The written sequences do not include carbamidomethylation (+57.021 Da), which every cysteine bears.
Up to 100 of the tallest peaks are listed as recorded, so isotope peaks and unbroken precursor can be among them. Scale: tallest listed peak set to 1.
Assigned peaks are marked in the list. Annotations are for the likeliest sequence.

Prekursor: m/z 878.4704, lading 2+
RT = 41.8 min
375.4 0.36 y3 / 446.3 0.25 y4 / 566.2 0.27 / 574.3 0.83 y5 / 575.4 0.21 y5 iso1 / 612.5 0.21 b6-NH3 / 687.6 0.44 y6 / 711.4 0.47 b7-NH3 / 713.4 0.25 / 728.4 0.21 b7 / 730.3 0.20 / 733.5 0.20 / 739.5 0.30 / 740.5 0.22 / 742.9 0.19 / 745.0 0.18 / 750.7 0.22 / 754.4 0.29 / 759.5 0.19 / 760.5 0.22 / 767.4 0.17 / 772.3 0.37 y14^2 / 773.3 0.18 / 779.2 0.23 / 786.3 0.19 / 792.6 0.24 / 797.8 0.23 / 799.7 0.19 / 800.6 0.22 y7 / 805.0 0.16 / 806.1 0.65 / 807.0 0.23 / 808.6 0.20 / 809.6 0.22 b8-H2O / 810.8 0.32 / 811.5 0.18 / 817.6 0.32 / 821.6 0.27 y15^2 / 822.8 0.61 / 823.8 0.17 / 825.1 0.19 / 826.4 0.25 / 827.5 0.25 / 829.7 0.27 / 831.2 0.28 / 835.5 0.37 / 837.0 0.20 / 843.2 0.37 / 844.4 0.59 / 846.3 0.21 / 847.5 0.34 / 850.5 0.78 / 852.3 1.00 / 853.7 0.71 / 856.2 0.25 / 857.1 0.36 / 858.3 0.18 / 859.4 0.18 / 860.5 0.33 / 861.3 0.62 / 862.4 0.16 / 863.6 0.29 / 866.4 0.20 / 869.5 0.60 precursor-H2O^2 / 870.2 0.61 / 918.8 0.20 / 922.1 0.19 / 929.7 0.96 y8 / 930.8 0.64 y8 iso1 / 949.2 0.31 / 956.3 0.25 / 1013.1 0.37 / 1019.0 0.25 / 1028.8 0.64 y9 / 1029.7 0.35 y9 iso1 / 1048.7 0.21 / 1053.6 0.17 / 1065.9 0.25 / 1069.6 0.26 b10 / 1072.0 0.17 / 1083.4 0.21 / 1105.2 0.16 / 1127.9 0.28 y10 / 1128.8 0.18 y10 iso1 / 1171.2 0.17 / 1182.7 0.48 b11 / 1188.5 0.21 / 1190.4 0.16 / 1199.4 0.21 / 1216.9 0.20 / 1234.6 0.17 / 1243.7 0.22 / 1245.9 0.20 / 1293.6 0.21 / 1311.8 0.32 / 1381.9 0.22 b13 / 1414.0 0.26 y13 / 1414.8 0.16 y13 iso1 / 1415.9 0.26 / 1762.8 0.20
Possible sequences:
1) NVEGNDVVELLQASLR (0.99)
Modifications: none | Elemental formula: C74H126N22O27 | Explained intensity: 30% | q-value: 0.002 | Order taken from the database: G4-D6, S14-R16

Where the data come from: Source organism: Leishmania infantum. Sample conditions: material: promastigote cells; genotype: 3xmyc-mCherry::SKP1 tagged; treatment: anti-myc pull-down, bait SKP1; extract: anti-myc immunoprecipitate, on-bead tryptic digest. Protease: trypsin. The spectra come from LTQ Orbitrap Velos, and fragmentation was by CID. Low-resolution MS/MS; allow 0.5 m/z on fragment masses.